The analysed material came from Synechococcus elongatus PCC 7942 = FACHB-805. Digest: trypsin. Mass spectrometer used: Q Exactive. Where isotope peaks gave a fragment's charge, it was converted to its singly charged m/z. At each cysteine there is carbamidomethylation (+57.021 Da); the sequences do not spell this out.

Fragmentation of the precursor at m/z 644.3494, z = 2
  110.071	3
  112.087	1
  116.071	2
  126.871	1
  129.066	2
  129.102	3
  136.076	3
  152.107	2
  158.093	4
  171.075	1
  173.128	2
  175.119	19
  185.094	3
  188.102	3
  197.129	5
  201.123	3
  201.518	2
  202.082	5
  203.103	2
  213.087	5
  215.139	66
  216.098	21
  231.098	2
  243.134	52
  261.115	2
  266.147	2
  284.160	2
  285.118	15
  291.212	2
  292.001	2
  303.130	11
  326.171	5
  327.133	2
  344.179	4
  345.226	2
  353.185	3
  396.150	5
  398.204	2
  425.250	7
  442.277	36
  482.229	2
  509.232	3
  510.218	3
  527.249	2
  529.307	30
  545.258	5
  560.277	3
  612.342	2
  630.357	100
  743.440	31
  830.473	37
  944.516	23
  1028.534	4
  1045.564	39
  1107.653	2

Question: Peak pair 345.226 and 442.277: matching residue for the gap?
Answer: A gap of 97.051 fits proline (P), residue mass 97.053.

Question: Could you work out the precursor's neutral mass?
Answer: First m/z − 1.00728, then × 2: 1286.684 Da.

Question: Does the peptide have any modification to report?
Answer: No.

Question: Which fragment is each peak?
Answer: 630.357 -> y6; 215.139 -> a2; 243.134 -> b2; 1045.564 -> y10; 830.473 -> y8; 442.277 -> y4; 743.440 -> y7; 529.307 -> y5; 944.516 -> y9; 216.098 -> internal TN; 175.119 -> y1; 285.118 -> internal TNS-H2O; 303.130 -> internal TNS; 425.250 -> y4-NH3; 326.171 -> b3-H2O; 213.087 -> internal ET-H2O; 545.258 -> b5; 202.082 -> internal NS; 158.093 -> y1-NH3; 1028.534 -> y10-NH3; 344.179 -> b3; 201.123 -> internal SI; 185.094 -> internal SP; 188.102 -> internal TN-CO; 345.226 -> y3; 527.249 -> b5-H2O; 612.342 -> y6-H2O; 173.128 -> internal SI-CO; 203.103 -> internal ET-CO; 231.098 -> internal ET; 112.087 -> imm R-NH3

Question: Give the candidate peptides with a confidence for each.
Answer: LETNSITSPGLR [very high, 99%]

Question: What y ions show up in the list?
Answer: y1, y3, y4, y5, y6, y7, y8, y9 and y10.

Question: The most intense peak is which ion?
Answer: The peak at m/z 630.357 is assigned to y6, which represents the last 6 residues (TSPGLR), charge 1+.

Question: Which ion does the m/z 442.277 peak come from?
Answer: m/z: 442.277 | Ion: y4 | Description: the last 4 residues (PGLR), charge 1+